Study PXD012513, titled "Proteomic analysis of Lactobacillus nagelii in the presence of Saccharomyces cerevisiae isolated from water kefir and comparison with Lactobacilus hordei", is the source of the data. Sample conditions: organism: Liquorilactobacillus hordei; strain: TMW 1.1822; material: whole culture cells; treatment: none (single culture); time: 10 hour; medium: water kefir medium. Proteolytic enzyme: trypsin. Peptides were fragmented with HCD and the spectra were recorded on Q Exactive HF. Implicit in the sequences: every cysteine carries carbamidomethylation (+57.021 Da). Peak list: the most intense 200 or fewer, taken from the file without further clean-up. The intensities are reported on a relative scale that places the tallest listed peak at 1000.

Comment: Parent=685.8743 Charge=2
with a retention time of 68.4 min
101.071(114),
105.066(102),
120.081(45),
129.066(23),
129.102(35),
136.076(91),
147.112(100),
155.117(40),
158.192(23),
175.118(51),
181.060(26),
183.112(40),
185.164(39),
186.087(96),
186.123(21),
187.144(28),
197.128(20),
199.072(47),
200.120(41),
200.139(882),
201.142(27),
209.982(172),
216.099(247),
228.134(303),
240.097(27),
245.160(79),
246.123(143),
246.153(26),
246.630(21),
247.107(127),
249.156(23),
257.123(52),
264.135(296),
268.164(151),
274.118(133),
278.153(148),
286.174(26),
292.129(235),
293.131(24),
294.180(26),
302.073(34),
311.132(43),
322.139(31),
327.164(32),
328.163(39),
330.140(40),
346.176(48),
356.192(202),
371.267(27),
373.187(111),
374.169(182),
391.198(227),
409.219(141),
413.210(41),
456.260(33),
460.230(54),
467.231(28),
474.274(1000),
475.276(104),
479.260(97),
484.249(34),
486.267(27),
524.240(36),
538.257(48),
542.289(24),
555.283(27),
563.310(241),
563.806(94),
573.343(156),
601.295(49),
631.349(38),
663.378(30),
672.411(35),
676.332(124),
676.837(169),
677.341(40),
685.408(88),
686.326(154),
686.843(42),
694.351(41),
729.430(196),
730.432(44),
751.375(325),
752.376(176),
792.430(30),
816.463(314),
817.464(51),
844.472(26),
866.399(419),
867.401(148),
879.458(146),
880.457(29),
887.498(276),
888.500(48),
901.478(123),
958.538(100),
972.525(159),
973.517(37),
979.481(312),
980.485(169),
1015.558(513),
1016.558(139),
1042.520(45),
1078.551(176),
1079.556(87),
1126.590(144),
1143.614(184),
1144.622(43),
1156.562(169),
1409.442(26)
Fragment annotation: y1 (147.11), y2 (278.15), y4 (474.27), y5 (573.34), y6 (672.41), y7 (729.43), y8 (816.46), y9 (887.50), y10 (958.54), y11 (1015.56), y12 (1143.61), b2 (228.13), b3 (356.19), b4 (413.21), b5 (484.25), b6 (555.28), y1-H2O (129.10), y4-H2O (456.26), y12-NH3 (1126.59), y12-H2O²⁺ (563.31), b6-NH3 (538.26), b10-H2O (879.46), a2 (200.14), int GA (129.07), int QG (186.09), int VP (197.13), int ASG (216.10), int QGA (257.12), int QGAA (328.16), Q immonium (101.07), a2+i (201.14), y4+i (475.28), y12-H2O²⁺+i (563.81), y7+i (730.43), y8+i (817.46), b10-H2O+i (880.46), y9+i (888.50), y11+i (1016.56), y12+i (1144.62)
Possible identities: {"NIQGAASGVVPVMK": "99%"}
Elemental formula: C59H103N17O18S
Explained intensity: 49%
Cleavages seen: 11 of 13
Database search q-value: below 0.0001
Protein match: Ribonucleoside-diphosphate reductase (BSQ49_02845, A0A3Q8CZF3)
Location: 219-232
Looks chimeric with: QYVIDGGIDYAR [z=2] - y1 (175.12), b2 (292.13), b3 (391.20), y3 (409.22), b6 (676.33), y6 (694.35), y7 (751.38), y8 (866.40), y9 (979.48), y10 (1078.55)